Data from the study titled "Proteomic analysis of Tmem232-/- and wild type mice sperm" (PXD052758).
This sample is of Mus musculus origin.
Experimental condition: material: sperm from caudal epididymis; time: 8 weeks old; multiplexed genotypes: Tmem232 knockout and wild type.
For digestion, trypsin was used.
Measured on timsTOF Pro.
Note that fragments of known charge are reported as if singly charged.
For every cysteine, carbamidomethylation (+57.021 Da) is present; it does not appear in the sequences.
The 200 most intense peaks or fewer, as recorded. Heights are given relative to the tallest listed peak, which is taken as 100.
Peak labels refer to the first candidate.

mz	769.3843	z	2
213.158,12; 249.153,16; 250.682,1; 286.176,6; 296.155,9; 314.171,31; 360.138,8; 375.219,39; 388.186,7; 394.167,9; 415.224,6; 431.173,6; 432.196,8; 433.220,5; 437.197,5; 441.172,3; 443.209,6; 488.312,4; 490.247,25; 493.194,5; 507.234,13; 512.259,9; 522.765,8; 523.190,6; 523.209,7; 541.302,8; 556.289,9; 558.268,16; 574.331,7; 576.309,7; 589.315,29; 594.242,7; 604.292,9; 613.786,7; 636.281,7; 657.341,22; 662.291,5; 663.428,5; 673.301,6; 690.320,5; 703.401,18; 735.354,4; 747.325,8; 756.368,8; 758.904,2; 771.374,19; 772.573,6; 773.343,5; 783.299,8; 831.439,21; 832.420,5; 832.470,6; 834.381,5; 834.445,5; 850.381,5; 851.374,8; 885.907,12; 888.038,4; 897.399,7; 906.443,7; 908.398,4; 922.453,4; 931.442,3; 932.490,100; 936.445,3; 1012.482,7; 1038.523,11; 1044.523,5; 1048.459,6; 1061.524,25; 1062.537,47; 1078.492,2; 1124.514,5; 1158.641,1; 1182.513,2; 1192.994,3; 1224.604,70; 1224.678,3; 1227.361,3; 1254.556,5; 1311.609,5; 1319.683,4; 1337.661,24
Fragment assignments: 213.158 (int(LV)); 286.176 (a(3)); 296.155 (b(3)-H2O); 314.171 (b(3)); 360.138 (int(ETE)); 375.219 (y(3)); 443.209 (int(VDVE)); 490.247 (y(4)); 522.765 (y(9)-NH3++); 589.315 (y(5)); 604.292 (y(10)-NH3++); 831.439 (y(7)); 931.442 (b(8)-H2O); 932.490 (y(8)); 1044.523 (y(9)-NH3); 1061.524 (y(9)); 1224.604 (y(10)); 1319.683 (y(11)-H2O); 1337.661 (y(11))
First choice: AEIYETELVDVEK 99%
Modifications: none
Monoisotopic mass: 1536.7559 Da
Backbone bonds with an ion: 8 of 12
Species: Mus musculus
Order not shown by the fragments: A1-E2, E7-L8, V11-K13